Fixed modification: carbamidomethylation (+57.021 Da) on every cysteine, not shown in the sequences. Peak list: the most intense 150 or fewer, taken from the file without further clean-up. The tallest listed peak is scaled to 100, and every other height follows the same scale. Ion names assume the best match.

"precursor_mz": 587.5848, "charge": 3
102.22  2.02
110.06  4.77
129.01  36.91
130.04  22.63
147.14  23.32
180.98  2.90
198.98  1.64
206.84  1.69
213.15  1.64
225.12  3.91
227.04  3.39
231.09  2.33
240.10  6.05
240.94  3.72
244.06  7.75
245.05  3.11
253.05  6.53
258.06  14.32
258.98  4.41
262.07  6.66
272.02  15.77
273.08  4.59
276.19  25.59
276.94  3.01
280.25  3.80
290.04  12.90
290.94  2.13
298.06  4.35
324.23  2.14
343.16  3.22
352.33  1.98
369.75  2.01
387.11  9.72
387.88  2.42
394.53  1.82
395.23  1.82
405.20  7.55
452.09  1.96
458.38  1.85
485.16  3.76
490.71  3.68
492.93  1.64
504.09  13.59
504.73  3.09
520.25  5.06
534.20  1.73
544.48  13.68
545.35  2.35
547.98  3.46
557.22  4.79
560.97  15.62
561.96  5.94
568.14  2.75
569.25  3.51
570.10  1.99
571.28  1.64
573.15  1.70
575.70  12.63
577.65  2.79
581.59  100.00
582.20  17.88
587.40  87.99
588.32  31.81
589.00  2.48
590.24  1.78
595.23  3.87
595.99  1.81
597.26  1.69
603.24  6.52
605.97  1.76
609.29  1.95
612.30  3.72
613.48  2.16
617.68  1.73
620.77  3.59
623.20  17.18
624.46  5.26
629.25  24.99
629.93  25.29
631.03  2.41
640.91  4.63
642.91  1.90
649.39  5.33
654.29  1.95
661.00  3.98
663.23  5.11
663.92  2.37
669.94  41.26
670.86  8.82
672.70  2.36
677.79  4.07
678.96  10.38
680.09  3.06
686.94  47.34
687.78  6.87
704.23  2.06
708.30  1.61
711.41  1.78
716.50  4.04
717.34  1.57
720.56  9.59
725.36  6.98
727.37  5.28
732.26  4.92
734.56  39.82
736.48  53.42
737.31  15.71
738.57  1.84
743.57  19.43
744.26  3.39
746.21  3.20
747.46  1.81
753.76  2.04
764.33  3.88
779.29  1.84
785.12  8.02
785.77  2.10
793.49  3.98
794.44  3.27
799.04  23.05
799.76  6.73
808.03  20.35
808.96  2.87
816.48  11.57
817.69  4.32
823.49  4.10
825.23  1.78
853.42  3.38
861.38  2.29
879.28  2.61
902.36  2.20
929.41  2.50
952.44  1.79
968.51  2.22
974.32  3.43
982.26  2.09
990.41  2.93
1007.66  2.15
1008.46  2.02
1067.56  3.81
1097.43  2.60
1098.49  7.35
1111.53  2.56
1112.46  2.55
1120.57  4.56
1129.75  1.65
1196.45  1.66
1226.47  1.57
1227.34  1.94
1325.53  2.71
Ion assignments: H immonium (110.06) | y1-H2O (129.01) | y1 (147.14) | y2-H2O (258.06) | a2 (262.07) | b2-H2O (272.02) | y2 (276.19) | b2 (290.04) | y3-H2O (387.11) | y3 (405.20) | b4 (504.09) | y4 (520.25) | y9(2+) (560.97) | precursor-H2O(3+) (581.59) | b5-H2O (623.20) | y10(2+) (629.25) | y5 (649.39) | b11-H2O(2+) (669.94) | b11(2+) (678.96) | y11(2+) (686.94) | b12-H2O(2+) (734.56) | y12(2+) (736.48) | b12(2+) (743.57) | y6 (764.33) | b13-H2O(2+) (799.04) | b13(2+) (808.03) | y13(2+) (816.48) | y9 (1120.57)
Peptide call: ECVDHLSRDEDEEK 99%
Modified residues: only the fixed ones
Molecular formula: C69H109N21O31S
Calculated mass: 1759.7319 Da
Share of listed intensity explained: 51%
From protein: Wings apart-like protein homolog (WAPL, Q7Z5K2)
Protein positions: 830-843
Observed mass: 1759.733 Da

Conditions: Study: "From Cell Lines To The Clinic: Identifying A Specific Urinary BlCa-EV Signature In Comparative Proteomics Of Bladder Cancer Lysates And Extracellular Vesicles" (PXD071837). The sample was prepared from Homo sapiens. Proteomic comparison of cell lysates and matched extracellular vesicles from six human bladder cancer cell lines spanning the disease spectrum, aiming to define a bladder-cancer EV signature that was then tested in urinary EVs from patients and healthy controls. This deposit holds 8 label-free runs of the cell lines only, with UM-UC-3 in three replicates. Enzymatic digestion was performed using trypsin. MS instrument: Orbitrap Eclipse | fragmentation: HCD. Fragment masses are of low resolution, good to about 0.5 m/z.